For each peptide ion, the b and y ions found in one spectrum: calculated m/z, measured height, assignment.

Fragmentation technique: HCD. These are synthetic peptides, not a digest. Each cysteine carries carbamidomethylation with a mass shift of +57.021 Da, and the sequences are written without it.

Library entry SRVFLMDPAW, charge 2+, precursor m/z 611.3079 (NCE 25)
205.097 71 = y1
276.134 10 = y2
373.187 30 = y3
425.218 8 = b7²⁺
473.744 18 = b8²⁺
488.214 11 = y4
490.277 4 = b4
603.361 10 = b5
734.402 24 = b6
849.429 59 = b7
946.482 3 = b8
1017.519 100 = b9

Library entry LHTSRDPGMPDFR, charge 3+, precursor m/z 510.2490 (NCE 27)
175.119 2 = y1
251.150 42 = b2
267.637 7 = y4²⁺
298.169 1 = b5²⁺
322.187 75 = y2
333.157 1 = y5²⁺
352.198 4 = b3
355.683 6 = b6²⁺
410.195 1 = y7²⁺
432.720 4 = b8²⁺
437.214 1 = y3
498.240 9 = b9²⁺
534.267 14 = y4
589.275 10 = y10²⁺
604.280 14 = b11²⁺
639.798 100 = y11²⁺
665.308 1 = y5
708.328 7 = y12²⁺
710.358 3 = b6
722.329 2 = y6
819.382 12 = y7
864.432 3 = b8
995.473 4 = b9

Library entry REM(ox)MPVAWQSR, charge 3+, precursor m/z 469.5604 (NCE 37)
175.119 28 = y1
217.097 23 = b3²⁺
262.151 12 = y2
286.151 10 = b2
288.648 2 = y4²⁺
331.143 2 = b5²⁺
390.210 29 = y3
433.186 78 = b3
564.227 100 = b4
576.289 47 = y4
647.326 91 = y5
746.394 14 = y6
760.348 13 = b6
831.385 6 = b7
843.447 15 = y7
974.488 2 = y8

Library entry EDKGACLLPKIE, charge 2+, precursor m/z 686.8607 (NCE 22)
148.060 41 = y1
261.145 31 = y2
486.292 100 = y4
556.792 17 = b10²⁺
564.826 24 = y10²⁺
599.376 20 = y5
613.334 80 = b11²⁺
622.339 26 = y11²⁺
887.429 42 = b8
1000.550 18 = y9
1112.577 19 = b10